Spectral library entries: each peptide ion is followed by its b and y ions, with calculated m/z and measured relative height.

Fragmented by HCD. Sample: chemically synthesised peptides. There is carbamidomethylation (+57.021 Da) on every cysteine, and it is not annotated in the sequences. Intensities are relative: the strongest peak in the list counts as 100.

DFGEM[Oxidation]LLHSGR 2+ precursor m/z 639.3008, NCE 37
175.119 17 y1
232.140 16 y2
263.103 36 b2
285.161 4 y5 2+
319.172 54 y3
320.124 22 b3
415.221 9 y7 2+
449.167 12 b4
456.231 100 y4
508.253 14 y9 2+
569.315 70 y5
581.787 5 y10 2+
596.202 6 b5
682.399 50 y6
709.286 5 b6
829.435 11 y7
958.477 4 y8
1015.499 14 y9

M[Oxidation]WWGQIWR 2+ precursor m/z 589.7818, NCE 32
175.119 39 y1
334.122 20 b2
361.198 16 y2
474.282 14 y3
516.264 5 y7 2+
520.201 5 b3
602.341 10 y4
659.362 97 y5
845.442 100 y6
1031.521 8 y7

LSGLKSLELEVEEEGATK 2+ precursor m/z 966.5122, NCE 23
248.160 25 y2
258.145 25 b3
371.229 50 b4
376.219 50 y4
499.324 62 b5
505.262 38 y5
586.356 38 b6
634.304 38 y6
699.440 38 b7
763.347 38 y7
781.401 62 y14 2+
828.483 62 b8
837.943 25 y15 2+
862.415 50 y8
866.454 75 y16 2+
893.459 25 b17 2+
909.970 25 y17 2+
941.567 50 b9
991.458 62 y9
1070.609 38 b10
1104.542 75 y10
1169.678 25 b11
1233.584 75 y11
1298.720 12 b12
1346.669 38 y12
1433.701 100 y13
1556.805 12 b14

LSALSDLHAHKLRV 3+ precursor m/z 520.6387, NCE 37
118.086 1 y1
201.123 49 b2
272.160 27 b3
274.187 17 y2
326.716 3 y5 2+
362.235 5 y6 2+
385.245 2 b4
387.271 22 y3
430.764 60 y7 2+
472.277 4 b5
487.306 57 y8 2+
515.366 35 y4
544.820 20 y9 2+
587.304 4 b6
588.336 91 y10 2+
644.878 51 y11 2+
652.425 75 y5
680.396 60 y12 2+
723.462 100 y6
723.912 67 y13 2+
860.521 56 y7
973.605 15 y8
1088.632 12 y9
1175.664 24 y10
1288.748 3 y11